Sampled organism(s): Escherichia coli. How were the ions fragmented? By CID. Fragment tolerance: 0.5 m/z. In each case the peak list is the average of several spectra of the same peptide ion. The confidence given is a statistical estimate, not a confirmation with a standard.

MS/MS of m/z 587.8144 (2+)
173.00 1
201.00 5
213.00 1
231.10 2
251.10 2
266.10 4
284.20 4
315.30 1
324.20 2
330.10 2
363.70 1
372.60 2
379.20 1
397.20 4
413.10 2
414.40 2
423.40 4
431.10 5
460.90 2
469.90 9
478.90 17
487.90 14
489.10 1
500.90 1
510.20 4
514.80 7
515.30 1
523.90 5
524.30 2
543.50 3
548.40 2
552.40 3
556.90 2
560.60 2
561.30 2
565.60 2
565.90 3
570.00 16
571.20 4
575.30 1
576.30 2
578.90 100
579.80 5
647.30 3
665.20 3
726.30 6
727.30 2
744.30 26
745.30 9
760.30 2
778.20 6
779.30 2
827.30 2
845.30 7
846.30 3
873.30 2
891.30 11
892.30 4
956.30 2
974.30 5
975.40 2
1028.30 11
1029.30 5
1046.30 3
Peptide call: AEETPHLIHK (confidence 0.99)
Modified residues: none
Elemental formula: C52H83N15O16
Backbone bonds with an ion: 9 of 9
Order not shown by the fragments: none
What each peak is: b2 at 201.00, y2-H2O at 266.10, y2 at 284.20, y6++ at 372.60, y3 at 397.20, b4 at 431.10, y8-H2O++ at 478.90, y8++ at 487.90, y9++ at 552.40, prec-H2O++ at 578.90, y5 at 647.30, b6 at 665.20, y6-H2O at 726.30, y6 at 744.30, y6 iso1 at 745.30, b7 at 778.20, b7 iso1 at 779.30, y7 at 845.30, y7 iso1 at 846.30, b8-H2O at 873.30, b8 at 891.30, b8 iso1 at 892.30, y8-H2O at 956.30, y8 at 974.30, y8 iso1 at 975.40, b9 at 1028.30, b9 iso1 at 1029.30